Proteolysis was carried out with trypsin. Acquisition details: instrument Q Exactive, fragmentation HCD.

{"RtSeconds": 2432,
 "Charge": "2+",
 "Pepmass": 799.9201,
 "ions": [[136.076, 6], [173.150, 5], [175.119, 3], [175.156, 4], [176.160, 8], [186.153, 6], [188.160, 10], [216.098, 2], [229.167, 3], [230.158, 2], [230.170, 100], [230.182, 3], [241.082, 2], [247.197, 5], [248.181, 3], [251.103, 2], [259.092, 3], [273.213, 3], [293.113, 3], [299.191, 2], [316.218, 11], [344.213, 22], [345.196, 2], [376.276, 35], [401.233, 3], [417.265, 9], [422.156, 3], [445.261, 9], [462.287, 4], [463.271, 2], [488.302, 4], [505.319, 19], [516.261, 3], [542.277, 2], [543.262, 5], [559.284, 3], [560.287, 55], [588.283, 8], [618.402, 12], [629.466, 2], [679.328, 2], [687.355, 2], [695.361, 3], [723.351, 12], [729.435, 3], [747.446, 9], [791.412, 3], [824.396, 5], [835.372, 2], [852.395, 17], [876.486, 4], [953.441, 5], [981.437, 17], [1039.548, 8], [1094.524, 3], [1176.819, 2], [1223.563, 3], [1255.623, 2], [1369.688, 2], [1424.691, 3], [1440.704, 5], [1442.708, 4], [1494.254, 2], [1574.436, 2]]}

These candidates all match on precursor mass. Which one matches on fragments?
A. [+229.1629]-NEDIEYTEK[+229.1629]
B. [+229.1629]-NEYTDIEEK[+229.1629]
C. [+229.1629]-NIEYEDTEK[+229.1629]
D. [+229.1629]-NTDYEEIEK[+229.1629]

It is D, [+229.1629]-NTDYEEIEK[+229.1629].

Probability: 0.99
Peak assignments:
230.170	intact tag
560.287	b3
376.276	y1
344.213	b1
505.319	y2
852.395	b5
981.437	b6
618.402	y3
723.351	b4
316.218	a1
417.265	a2
747.446	y4
445.261	b2
1039.548	y6
136.076	Imm-Y
824.396	a5
953.441	a6
543.262	b3-NH3
876.486	y5
695.361	a4
1223.563	b8
422.156	internal YEE
791.412	parent-NH3++
259.092	internal EE
293.113	internal YE
1094.524	b7
729.435	y4-H2O
542.277	b3-H2O
241.082	internal EE-H2O
835.372	b5-NH3
1255.623	y8